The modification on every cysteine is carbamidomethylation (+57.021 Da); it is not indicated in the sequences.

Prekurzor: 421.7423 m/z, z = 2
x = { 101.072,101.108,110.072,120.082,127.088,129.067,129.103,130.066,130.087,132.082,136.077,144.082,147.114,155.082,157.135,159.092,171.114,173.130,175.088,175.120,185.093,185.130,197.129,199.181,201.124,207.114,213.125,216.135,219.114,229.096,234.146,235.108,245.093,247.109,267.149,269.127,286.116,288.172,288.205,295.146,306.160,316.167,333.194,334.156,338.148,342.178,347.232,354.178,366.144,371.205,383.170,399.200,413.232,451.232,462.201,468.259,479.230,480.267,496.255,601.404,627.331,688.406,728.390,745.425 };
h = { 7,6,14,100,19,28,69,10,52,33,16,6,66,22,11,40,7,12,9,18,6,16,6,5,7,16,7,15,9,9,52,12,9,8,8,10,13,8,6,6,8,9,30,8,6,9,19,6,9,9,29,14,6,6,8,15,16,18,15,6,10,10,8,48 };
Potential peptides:
* PGNNLLSK: 99%
Modified residues: none
Molecular formula: C36H63N11O12
Calculated mass: 841.4658 Da
Matched intensity: 47%
Backbone bonds with an ion: 7 of 7
Source protein: ATP synthase subunit 4 (ATP4, Q59ZE0)
Location: 48-55
Protein's organism: Candida albicans
Cleavage: one end was not made by the enzyme
Residues whose order the peaks leave open: none
Annotation:
129.103 → y1-H2O
147.114 → y1
234.146 → y2
130.087 → y1-NH3
745.425 → y7
383.170 → b4
155.082 → b2
127.088 → a2
347.232 → y3
479.230 → b5-NH3
468.259 → a5
496.255 → b5
216.135 → y2-H2O
399.200 → internal-GNNL
286.116 → internal-GNN
688.406 → y6
269.127 → b3
342.178 → internal-NNL
366.144 → b4-NH3
101.108 → imm K
413.232 → parent-NH3++

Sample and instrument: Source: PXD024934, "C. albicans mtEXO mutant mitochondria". Biological source: Candida albicans. The sample: material: isolated mitochondria; extract: FASP trypsin digest. The peptides come from proteins digested with trypsin. Mass spectrometer LTQ Orbitrap Elite, fragmentation HCD.